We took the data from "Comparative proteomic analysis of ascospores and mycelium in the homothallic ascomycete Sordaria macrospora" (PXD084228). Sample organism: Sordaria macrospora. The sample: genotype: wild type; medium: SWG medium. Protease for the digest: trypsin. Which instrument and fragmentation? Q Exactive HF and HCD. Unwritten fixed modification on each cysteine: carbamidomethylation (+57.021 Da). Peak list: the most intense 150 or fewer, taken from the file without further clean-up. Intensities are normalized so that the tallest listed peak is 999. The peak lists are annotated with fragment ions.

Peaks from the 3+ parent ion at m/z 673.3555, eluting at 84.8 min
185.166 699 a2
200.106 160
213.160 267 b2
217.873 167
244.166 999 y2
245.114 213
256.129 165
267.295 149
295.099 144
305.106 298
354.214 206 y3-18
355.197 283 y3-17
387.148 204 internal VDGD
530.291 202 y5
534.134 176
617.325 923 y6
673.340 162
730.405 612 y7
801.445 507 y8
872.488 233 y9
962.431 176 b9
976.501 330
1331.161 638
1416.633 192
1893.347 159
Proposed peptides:
#1 IVDGDVFSELAAALSSAQPK, 90%
Error: +3.9 ppm
Bonds covered: 8 of 19
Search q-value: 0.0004
Protein's organism: Sordaria macrospora
Precursor neutral mass: 2017.045 Da